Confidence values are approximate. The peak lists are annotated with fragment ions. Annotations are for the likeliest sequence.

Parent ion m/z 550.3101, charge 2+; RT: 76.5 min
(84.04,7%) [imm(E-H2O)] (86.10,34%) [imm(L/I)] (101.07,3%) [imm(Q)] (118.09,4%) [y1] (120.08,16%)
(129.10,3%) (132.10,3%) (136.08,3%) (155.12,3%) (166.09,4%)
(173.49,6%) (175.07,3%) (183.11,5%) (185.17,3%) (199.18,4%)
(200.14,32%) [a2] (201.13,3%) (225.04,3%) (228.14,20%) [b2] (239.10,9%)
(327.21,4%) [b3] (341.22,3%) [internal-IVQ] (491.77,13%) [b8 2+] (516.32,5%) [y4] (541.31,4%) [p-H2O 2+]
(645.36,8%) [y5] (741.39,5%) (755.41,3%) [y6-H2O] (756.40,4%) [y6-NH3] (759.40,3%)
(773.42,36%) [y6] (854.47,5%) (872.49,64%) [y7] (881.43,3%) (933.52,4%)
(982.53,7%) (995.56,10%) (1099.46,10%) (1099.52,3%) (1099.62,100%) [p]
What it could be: {"NIVQELERV": "99%"}
Modifications: none
Molecular formula: C47H82N14O16
Precursor error: +2.1 ppm
Share of listed intensity explained: 75%
Cleavages seen: 5 of 8
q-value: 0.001
Taxon: Homo sapiens

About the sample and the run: The sample was sourced from Homo sapiens. Recorded for this sample: run type: fraction series; strain: SK-N-MC expressing HLA-A*02:01; material: cells; health: Ewing sarcoma; treatment: untreated; extract: HLA class I peptides (bb7.2 immunoprecipitation); fraction: 2. There was no protease digestion in this experiment. The measurements were made on Orbitrap Fusion.